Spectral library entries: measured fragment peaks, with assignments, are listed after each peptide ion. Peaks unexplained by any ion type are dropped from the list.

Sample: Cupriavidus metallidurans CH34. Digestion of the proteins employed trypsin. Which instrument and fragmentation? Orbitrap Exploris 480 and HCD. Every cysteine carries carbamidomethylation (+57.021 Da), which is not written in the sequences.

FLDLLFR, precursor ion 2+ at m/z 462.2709
[112.087, 1] immonium R-NH3, [120.081, 100] immonium F, [158.092, 3] y1-NH3, [175.119, 13] y1, [201.123, 4] int. LD-CO, [229.118, 7] int. LD, [233.164, 37] a2, [261.160, 6] b2, [305.160, 8] y2-NH3, [322.187, 5] y2,
[342.202, 5] int. LDL, [376.186, 5] b3, [418.246, 3] y3-NH3, [435.271, 7] y3, [548.354, 23] y4, [646.358, 2] y5-NH3, [663.382, 56] y5, [776.466, 15] y6
Probability correct: 0.99